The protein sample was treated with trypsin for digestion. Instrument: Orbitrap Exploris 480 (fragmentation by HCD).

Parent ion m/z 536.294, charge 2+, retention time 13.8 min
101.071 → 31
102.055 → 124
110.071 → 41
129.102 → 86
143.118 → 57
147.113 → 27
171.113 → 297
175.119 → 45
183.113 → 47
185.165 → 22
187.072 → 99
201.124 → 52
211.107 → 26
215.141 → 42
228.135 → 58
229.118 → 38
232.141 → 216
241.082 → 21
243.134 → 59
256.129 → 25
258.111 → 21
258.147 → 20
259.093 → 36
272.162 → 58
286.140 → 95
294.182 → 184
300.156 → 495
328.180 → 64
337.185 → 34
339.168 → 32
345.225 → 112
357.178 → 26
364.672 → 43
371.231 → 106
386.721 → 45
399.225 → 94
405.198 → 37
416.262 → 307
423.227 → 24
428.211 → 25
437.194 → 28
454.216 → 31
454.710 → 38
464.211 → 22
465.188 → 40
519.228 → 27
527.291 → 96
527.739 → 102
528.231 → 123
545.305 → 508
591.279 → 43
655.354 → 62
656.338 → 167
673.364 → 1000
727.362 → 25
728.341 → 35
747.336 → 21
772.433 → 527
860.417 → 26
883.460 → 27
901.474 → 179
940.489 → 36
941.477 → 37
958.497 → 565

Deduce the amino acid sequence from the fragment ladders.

Precursor m/z = 536.294, charge = 2+, neutral mass = 1070.573 Da.

The y ions, taken from the C-terminus, build up from water plus a proton (19.018):
y1 175.119: +156.101 = R
y2 232.141: +57.022 = G
y3 345.225: +113.084 = L/I
y4 416.262: +71.037 = A
y5 545.305: +129.043 = E
y6 673.364: +128.059 = Q
y7 772.433: +99.069 = V
y8 901.474: +129.041 = E
y9 958.497: +57.023 = G
Remaining mass between the last y ion and MH+: 113.08 = L/I

b-ion series, N-terminus onward, starting at 1.007 (a proton):
b2 171.113: +170.106 = possibly A + V, or G + L/I
b3 300.156: +129.043 = E
b4 399.225: +99.069 = V
b? 727.362: +328.137 = an unresolved gap
What remains between the final b ion and the whole peptide (MH+, less water)? 326.21 = an unresolved gap

Calculated mass 1070.572 Da; matched peptide LGEVQEAIGR. Caveat: nothing in these steps tells L from I.

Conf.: very high
Peak assignments:
mz,ion
175.119,y1
232.141,y2
345.225,y3
416.262,y4
545.305,y5
673.364,y6
337.185,y6 2+
772.433,y7
386.721,y7 2+
901.474,y8
958.497,y9
171.113,b2
300.156,b3
399.225,b4
727.362,b7
655.354,y6-H2O
328.180,y6-H2O 2+
883.460,y8-H2O
940.489,y9-H2O
941.477,y9-NH3
143.118,a2
272.162,a3
371.231,a4
187.072,int. GE
201.124,int. EV-CO
211.107,int. EV-H2O
228.135,int. VQ
229.118,int. EV
258.111,int. QE
286.140,int. GEV
339.168,int. EVQ-H2O
357.178,int. EVQ
428.211,int. VQEA
101.071,imm. Q
102.055,imm. E